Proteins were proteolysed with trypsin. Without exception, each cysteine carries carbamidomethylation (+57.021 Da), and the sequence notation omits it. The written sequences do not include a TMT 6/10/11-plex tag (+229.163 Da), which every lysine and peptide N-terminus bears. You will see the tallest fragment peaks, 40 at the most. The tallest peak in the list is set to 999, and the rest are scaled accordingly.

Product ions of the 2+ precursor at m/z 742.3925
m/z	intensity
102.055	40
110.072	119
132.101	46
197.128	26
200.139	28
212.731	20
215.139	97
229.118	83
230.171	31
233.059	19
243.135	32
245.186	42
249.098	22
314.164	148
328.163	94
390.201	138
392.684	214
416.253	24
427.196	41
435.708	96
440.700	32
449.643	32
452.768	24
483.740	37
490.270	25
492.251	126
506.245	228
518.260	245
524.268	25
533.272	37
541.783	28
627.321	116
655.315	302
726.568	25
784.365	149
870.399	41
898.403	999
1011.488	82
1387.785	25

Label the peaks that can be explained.
102.055 E immonium, 110.072 H immonium, 132.101 y(1), 215.139 EL-CO internal, 229.118 VE internal, 230.171 tag ion, 243.135 EL internal, 245.186 y(2), 390.201 b(1), 440.700 b(5)-H2O^2+, 490.270 a(2), 506.245 b(6)^2+, 518.260 b(2), 627.321 a(3), 655.315 b(3), 784.365 b(4), 898.403 b(5), 1011.488 b(6)

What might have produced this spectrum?
CQHENLVELL
Chance of being right: 0.99

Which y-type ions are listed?
y1 and y2.

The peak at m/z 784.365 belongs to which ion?
For m/z 784.365, the assignment is b(4): the first 4 residues (CQHE), charge 1+.

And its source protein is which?
Interleukin-1 receptor-associated kinase 4 (IRAK4, Q9NWZ3), residues 240 to 249.